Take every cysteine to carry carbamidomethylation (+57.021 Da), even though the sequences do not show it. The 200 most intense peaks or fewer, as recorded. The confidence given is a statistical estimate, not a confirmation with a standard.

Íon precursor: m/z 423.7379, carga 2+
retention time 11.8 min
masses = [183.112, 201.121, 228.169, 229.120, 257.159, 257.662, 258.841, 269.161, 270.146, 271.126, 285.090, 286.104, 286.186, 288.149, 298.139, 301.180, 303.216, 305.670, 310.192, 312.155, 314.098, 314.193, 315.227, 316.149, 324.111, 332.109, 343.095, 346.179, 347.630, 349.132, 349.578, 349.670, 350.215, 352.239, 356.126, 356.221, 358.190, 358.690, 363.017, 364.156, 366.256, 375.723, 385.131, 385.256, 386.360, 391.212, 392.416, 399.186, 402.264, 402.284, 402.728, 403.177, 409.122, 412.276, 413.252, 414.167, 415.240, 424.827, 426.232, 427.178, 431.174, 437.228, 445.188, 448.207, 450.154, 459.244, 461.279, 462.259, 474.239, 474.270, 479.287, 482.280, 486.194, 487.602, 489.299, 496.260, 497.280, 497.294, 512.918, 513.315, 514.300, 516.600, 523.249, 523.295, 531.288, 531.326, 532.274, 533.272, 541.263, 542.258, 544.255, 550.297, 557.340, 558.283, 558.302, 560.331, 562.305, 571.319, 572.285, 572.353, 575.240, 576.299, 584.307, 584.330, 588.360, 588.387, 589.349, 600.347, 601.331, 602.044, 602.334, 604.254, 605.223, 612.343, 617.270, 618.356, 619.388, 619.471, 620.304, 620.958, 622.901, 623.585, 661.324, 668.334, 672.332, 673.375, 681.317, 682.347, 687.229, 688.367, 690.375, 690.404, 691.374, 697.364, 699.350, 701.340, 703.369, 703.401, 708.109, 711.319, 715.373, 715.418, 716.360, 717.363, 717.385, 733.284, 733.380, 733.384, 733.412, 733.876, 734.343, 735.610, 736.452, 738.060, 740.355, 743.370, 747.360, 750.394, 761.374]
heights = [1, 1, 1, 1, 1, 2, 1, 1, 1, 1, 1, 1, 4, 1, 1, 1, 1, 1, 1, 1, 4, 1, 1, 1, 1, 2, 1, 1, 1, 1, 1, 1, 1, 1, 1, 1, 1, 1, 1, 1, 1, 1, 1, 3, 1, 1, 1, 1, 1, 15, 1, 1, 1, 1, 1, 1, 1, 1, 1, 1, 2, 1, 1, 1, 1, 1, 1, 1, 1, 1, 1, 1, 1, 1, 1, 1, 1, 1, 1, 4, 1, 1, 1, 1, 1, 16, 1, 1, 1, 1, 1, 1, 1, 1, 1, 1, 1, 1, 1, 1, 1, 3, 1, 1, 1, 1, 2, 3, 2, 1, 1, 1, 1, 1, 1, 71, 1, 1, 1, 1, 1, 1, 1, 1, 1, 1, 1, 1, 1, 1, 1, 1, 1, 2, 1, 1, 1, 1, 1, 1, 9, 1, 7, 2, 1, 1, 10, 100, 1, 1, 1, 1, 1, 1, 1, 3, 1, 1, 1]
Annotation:
733.38,y6
618.36,y5
531.33,y4
402.28,y3
715.37,y6-H2O
716.36,y6-NH3
513.32,y4-H2O
314.10,DSE-H2O internal
286.19,y2-NH3
385.26,y3-NH3
600.35,y5-H2O
717.36,y6-NH3 M+1
332.11,DSE internal
601.33,y5-NH3
303.22,y2
514.30,y4-NH3
602.33,y5-NH3 M+1
358.19,y6-H2O^2+
228.17,VK internal
316.15,b3
229.12,b2
257.16,y4-H2O^2+
445.19,b4
544.26,b5
298.14,b3-H2O
201.12,a2
427.18,b4-H2O
Proposed peptide: IDSEVKR, probability 99%
Elemental formula: C35H63N11O13
Theoretical neutral mass: 845.4607 Da
Explained intensity: 75%
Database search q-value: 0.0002
Species: Caulobacter vibrioides
Order not shown by the fragments: K6-R7

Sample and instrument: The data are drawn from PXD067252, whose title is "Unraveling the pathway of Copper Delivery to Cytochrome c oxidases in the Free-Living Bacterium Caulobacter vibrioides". Origin (species): Caulobacter vibrioides NA1000. Protein digestion was performed with trypsin. Measured on timsTOF Pro.